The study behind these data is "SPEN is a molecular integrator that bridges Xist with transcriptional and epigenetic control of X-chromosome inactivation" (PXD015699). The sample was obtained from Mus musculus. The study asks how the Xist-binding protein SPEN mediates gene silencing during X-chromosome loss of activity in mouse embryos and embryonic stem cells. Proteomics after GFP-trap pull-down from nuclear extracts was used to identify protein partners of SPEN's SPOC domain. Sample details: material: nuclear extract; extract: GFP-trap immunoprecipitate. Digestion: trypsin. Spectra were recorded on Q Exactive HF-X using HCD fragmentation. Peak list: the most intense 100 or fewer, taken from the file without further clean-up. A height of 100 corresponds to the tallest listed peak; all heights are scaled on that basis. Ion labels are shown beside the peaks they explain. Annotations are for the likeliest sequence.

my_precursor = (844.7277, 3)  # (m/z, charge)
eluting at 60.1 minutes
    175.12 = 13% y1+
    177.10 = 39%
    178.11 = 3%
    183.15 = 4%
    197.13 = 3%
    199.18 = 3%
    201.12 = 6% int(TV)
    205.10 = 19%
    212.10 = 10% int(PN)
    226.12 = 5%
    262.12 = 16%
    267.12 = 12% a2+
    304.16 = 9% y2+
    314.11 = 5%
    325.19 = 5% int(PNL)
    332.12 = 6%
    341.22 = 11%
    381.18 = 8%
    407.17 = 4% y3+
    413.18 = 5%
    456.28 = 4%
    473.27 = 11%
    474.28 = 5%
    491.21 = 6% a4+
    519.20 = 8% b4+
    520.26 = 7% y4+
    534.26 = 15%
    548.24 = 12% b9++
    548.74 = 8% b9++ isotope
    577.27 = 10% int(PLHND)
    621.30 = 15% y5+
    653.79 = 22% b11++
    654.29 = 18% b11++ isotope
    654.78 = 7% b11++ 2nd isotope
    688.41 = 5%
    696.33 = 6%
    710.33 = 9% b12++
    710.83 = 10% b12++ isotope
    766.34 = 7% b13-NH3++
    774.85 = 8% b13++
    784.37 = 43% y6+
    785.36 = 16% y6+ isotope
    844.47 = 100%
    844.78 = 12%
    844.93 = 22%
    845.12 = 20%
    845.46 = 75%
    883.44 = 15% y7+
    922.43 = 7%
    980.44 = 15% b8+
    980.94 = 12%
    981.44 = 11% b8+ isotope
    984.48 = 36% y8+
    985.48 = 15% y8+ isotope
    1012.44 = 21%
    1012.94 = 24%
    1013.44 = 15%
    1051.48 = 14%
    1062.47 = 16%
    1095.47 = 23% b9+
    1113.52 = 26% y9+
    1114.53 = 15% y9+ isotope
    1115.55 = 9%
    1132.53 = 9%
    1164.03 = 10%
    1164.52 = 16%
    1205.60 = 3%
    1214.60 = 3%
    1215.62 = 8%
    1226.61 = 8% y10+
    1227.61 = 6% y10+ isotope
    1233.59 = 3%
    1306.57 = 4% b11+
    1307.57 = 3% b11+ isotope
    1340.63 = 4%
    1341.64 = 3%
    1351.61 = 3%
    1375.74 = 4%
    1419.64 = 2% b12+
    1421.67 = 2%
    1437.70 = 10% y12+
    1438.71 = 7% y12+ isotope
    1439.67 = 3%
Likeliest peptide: MYSHPLHNDPNLETVYTLCER 99%
Monoisotopic mass: 2531.1573 Da
Precursor error: +1.6 ppm
Explained intensity: 44%
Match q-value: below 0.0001
Observed mass: 2531.161 Da
Order taken from the database: M1-H4, P5-N8, P10-N11